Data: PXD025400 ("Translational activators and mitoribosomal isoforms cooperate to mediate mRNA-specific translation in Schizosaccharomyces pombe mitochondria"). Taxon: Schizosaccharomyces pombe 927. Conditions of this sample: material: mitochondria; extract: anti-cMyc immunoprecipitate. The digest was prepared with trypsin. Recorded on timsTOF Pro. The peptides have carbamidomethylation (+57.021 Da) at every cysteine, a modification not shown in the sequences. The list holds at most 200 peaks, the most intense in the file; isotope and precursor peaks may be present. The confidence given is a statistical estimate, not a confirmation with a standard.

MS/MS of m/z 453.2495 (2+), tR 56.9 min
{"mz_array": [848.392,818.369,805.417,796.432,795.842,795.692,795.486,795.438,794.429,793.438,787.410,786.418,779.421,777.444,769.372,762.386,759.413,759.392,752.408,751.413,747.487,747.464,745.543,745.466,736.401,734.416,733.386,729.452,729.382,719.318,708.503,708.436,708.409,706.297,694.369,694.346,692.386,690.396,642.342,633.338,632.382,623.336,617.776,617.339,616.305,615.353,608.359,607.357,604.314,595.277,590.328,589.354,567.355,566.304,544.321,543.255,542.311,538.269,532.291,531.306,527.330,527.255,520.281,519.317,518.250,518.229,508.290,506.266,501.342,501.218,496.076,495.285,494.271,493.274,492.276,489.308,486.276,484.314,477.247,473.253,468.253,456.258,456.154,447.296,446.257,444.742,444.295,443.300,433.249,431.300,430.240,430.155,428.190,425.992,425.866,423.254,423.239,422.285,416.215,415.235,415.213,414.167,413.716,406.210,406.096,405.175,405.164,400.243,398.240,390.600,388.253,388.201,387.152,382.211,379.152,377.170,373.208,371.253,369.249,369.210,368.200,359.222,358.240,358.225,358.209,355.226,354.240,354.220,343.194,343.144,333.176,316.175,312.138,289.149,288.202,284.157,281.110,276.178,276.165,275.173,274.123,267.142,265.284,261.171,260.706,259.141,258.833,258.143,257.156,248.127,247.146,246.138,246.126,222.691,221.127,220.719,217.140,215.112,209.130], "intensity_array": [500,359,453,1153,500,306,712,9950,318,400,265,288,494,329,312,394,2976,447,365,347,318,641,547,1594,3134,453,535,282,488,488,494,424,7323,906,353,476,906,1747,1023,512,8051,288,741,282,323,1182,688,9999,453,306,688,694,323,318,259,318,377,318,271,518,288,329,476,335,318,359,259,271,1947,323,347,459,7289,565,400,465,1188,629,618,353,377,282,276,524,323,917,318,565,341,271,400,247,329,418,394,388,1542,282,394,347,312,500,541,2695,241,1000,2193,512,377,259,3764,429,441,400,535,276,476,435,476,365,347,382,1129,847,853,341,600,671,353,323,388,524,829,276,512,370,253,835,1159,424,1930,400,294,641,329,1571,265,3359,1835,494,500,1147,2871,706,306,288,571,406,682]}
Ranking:
  CLMLIQK: 99%
Mods: only the fixed ones | Elemental formula: C39H72N10O10S2 | Calculated mass: 904.4874 Da | Matched intensity: 22% | Protein: ABC1 family protein C10F6.14c (SPAC10F6.14c, O42653) | Protein's organism: Schizosaccharomyces pombe | Measured neutral mass: 904.484 Da | Residues the ladder does not order: none
Annotation: a2 = 246.13, y2-NH3 = 258.14, b2 = 274.12, y2 = 275.17, a3 = 377.17, b3-H2O = 387.15, y3 = 388.25, b3 = 405.16, precursor-NH3 2+ = 444.74, y4-NH3 = 484.31, MLIQ internal = 486.28, y4 = 501.34, b4 = 518.25, y5-NH3 = 615.35, y5 = 632.38, y6 = 745.47, b6 = 759.39